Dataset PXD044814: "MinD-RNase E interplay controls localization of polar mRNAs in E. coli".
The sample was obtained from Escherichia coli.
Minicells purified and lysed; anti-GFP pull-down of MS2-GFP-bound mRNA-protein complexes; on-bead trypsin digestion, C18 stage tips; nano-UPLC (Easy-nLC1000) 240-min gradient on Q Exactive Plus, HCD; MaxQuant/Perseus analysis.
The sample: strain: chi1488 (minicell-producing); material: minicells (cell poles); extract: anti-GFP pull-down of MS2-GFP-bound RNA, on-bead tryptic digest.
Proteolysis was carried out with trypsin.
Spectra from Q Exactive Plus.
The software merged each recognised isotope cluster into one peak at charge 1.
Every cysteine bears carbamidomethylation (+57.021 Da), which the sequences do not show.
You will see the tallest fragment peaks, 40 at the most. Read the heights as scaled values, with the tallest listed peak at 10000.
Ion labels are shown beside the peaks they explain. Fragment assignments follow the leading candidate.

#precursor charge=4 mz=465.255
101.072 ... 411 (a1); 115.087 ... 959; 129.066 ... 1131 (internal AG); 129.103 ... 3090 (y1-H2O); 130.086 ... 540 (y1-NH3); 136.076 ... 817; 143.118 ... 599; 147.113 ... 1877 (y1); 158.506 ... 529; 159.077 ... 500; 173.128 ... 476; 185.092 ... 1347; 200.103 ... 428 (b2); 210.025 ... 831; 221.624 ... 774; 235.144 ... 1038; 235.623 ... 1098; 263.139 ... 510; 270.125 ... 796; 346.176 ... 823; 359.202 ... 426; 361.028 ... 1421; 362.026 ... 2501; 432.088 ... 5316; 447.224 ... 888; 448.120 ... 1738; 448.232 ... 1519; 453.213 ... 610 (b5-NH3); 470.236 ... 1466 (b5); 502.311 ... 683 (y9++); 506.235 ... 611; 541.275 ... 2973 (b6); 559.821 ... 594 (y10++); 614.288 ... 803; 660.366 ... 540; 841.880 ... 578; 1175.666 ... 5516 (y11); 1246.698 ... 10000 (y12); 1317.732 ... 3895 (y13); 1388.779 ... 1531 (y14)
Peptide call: QAAAQAAAGDSLDKATLKK
Assignment confidence: fairly confident, 90%
Modifications: none; Molecular formula: C78H136N24O28; Intensity explained: 56%; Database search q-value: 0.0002; Protein's organism: Escherichia coli; Order not shown by the fragments: Q1-A2, A3-Q5, S11-K18